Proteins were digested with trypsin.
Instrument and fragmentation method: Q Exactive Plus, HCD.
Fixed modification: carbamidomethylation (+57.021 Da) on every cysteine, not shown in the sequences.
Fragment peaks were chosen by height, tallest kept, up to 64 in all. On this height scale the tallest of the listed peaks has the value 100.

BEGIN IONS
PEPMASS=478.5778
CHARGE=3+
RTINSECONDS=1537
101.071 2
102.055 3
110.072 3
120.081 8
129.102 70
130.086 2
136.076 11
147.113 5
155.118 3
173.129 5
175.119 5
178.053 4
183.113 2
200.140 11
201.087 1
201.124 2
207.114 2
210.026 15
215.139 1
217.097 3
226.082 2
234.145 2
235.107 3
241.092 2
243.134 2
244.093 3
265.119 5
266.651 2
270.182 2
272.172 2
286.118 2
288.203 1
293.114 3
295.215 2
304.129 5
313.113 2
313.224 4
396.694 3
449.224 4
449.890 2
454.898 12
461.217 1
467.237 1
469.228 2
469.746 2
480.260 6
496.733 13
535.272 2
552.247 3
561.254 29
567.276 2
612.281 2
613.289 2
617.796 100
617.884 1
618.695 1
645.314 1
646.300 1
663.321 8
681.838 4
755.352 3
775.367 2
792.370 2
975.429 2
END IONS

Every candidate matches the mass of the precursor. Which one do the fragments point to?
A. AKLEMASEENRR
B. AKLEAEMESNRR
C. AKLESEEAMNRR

B
b and y ions that find a matching peak: 8 for A, 11 for B and 8 for C.

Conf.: 99%
Ions assigned:
175.119	y1
266.651	y4++
792.370	y6
396.694	y6++
461.217	y7++
496.733	y8++
561.254	y9++
617.796	y10++
681.838	y11++
454.898	y11+++
200.140	b2
313.224	b3
975.429	y8-NH3
183.113	b2-NH3
295.215	b3-H2O
201.087	EA internal
215.139	LE-CO internal
243.134	LE internal
102.055	imm(E)